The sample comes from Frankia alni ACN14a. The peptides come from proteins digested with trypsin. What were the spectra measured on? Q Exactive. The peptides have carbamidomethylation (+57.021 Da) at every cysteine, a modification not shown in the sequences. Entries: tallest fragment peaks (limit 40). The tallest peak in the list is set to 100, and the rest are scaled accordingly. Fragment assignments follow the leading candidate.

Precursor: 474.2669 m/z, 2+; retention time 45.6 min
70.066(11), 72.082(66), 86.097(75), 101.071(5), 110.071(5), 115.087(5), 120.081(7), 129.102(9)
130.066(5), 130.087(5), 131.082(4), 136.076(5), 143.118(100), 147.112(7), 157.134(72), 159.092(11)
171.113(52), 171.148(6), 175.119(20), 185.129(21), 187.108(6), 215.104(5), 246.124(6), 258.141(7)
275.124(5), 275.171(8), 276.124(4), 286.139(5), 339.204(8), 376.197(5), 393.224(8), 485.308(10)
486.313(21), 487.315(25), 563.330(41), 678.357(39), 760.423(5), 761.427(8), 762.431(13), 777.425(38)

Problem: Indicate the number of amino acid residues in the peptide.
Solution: Length: 9 residues.

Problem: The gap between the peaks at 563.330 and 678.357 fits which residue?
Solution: The residue matching the gap of 115.027 is aspartate (D), residue mass 115.027.

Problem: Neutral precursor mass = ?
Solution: 946.519 Da = 2 × (m/z − 1.00728).

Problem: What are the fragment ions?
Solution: y(1) +R 175.119; y(3) +FA 393.224; y(5) +GL 563.330; y(6) +D 678.357; y(7) +V 777.425; b(2) +AV 171.113; y(3)-NH3 376.197; a(2) 143.118; int VD-CO 187.108; int VD 215.104; int DGL 286.139; imm(V) 72.082; imm(L/I) 86.097; imm(F) 120.081

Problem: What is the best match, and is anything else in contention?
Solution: AVVDGLFAR [secure, 99%]